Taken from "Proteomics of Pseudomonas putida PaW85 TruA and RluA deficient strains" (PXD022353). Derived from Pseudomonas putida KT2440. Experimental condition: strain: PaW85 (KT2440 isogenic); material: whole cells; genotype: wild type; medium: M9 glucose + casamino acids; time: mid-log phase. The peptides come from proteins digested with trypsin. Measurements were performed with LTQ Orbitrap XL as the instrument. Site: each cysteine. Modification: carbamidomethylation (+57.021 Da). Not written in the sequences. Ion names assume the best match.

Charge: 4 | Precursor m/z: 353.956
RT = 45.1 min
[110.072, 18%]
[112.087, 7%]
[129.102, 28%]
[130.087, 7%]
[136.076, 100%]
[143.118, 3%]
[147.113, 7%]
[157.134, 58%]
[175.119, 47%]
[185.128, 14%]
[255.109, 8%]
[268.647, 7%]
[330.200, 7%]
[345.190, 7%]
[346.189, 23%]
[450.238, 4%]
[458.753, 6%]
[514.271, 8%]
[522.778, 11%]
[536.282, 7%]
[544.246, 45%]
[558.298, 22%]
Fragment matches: 157.134: a2, 175.119: y1, 558.298: y9++, 185.128: b2, 522.778: y8++, 514.271: y8-NH3++, 112.087: immonium R-NH3, 330.200: y5++, 458.753: y7++, 450.238: y7-NH3++
ID: ALLAQQEAEKRR (98%)
Formula: C59H105N21O19; Calculated mass: 1411.7896 Da; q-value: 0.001; From protein: Peptidase, M23/M37 family (PP_5057, Q88CX3); Protein positions: 251-262; Protein's organism: Pseudomonas putida; Neutral mass: 1411.795 Da; Order not shown by the fragments: A1-L2, Q6-E7, A8-R11